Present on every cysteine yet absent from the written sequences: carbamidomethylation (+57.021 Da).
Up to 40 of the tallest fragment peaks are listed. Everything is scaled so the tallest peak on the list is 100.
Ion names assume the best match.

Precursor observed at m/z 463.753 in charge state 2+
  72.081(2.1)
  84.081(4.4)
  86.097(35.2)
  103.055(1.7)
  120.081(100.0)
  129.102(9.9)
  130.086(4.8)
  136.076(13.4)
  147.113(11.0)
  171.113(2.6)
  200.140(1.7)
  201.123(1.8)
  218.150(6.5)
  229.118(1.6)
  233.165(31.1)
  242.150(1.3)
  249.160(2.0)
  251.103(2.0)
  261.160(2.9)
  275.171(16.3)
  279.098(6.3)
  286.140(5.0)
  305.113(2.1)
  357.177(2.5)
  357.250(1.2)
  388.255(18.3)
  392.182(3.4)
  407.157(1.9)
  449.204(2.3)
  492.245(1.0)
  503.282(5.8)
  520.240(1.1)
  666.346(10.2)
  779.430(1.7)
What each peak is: 147.11 [y1+ +K], 218.15 [y2+ +A], 275.17 [y3+ +G], 388.26 [y4+ +L], 503.28 [y5+ +D], 666.35 [y6+ +Y], 779.43 [y7+ +L], 261.16 [b2+ +FL], 129.10 [y1-H2O+], 130.09 [y1-NH3+], 200.14 [y2-H2O+], 201.12 [y2-NH3+], 233.17 [a2+], 171.11 [internal LG], 229.12 [internal DL], 242.15 [internal LGA], 251.10 [internal YD-CO], 279.10 [internal YD], 286.14 [internal DLG], 357.18 [internal DLGA], 392.18 [internal LYD], 449.20 [internal YDLG], 84.08 [imm K-NH3], 86.10 [imm L/I], 120.08 [imm F], 136.08 [imm Y]
Assignment: FLYDLGAK
P(correct): 99%
Mods: none; Matched intensity: 96%; Bonds covered: 7 of 7; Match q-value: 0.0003; Organism: Staphylococcus aureus; Residues whose order the peaks leave open: none

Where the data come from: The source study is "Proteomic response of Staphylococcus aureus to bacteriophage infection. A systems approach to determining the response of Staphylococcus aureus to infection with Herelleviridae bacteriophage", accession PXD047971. The sample analysed here came from Staphylococcus aureus. Conditions of this sample: strain: SA191REV (sequence type 239); material: cells; medium: LB. Protein cleavage by trypsin. Spectra from Q Exactive HF.